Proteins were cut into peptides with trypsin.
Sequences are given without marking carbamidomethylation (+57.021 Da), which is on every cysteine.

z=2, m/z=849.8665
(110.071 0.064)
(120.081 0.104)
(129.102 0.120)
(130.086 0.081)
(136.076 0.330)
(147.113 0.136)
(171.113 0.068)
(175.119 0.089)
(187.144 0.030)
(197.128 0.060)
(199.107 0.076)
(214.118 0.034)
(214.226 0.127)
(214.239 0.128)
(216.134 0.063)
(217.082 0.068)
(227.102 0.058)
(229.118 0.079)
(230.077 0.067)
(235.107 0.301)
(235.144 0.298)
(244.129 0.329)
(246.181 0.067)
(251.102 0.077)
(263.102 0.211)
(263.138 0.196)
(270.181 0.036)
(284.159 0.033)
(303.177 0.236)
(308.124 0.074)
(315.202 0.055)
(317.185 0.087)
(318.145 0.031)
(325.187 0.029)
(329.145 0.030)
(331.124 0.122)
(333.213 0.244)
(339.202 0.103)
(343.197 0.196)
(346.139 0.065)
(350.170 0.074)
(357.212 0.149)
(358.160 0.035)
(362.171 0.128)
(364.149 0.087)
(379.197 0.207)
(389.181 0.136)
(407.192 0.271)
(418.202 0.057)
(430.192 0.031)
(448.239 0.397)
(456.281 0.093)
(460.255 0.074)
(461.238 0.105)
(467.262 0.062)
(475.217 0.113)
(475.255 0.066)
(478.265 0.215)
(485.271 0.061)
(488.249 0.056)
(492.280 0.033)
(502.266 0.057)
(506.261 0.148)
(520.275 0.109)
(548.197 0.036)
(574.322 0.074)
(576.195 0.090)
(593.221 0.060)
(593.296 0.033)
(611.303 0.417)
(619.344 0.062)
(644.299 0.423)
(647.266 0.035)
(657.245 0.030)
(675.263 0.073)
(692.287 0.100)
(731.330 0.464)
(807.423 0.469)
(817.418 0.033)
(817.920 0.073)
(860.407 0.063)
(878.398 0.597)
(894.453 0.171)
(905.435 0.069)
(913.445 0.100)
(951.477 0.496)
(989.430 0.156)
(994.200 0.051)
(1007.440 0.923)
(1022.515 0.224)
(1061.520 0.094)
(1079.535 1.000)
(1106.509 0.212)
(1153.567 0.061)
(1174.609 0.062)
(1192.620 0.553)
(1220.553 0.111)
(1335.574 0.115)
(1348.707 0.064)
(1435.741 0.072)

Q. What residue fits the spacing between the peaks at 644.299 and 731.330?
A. A residue mass of 87.032, that of serine (S), matches the observed gap of 87.031.

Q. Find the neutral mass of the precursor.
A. 1697.718 Da. Working: subtract the proton mass 1.00728 from the m/z, then multiply by 2.

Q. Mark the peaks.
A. y1 at 175.119, y3 at 303.177, y4 at 418.202, y6 at 644.299, y7 at 731.330, y8 at 878.398, y9 at 1007.440, y10 at 1106.509, y11 at 1220.553, y12 at 1335.574, b2 at 263.102, b3 at 364.149, b5 at 593.221, b6 at 692.287, y9-H2O at 989.430, b3-H2O at 346.139, b5-NH3 at 576.195, b6-NH3 at 675.263, a2 at 235.107, int DNV at 329.145, int TDN at 331.124, int TDNV at 430.192, imm(F) at 120.081

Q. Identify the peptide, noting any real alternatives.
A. DFTDNVEFSPEDAGR, confident, 99%